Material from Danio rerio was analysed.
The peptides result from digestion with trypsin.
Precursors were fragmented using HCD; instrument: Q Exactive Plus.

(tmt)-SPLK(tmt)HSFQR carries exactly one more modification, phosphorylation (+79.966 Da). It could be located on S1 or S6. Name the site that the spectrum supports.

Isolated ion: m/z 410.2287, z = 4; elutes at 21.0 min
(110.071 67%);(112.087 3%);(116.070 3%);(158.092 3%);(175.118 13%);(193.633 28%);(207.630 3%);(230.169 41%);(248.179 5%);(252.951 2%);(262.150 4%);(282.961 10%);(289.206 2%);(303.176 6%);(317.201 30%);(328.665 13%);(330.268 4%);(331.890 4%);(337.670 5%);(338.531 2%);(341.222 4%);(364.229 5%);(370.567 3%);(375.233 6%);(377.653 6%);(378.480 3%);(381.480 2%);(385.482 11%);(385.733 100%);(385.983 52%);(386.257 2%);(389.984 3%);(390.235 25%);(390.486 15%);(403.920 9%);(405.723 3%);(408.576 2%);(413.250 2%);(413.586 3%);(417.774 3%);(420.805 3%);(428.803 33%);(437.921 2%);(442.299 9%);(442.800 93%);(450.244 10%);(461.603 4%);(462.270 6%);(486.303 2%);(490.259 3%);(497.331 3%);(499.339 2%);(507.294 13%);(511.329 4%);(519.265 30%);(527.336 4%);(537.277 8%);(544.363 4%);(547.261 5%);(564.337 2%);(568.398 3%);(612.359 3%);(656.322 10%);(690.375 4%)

The modification sits at S6, so the peptide is (tmt)-SPLK(tmt)HS(ph)FQR. Evidence: b1 at 317.201, y5 2+ at 377.653 and b4 2+ at 442.800. Fits S6. Does not fit S1.

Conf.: 0.99
Ions assigned:
110.071: immonium H
112.087: immonium R-NH3
158.092: y1-NH3
175.118: y1
230.169: cleaved tag
289.206: a1
303.176: y2
317.201: b1
328.665: y5-H3PO4 2+
341.222: b5 3+
377.653: y5 2+
385.733: precursor-H3PO4 4+
385.983: precursor-H3PO4 4+ M+1
386.257: a2
405.723: precursor-H2O 4+
442.800: b4 2+
450.244: y3
499.339: a3
507.294: y6-H3PO4 2+
511.329: b5 2+
519.265: y4-H3PO4
527.336: b3
568.398: int(PLK(tmt))
612.359: y8-H3PO4 2+
656.322: y5-H3PO4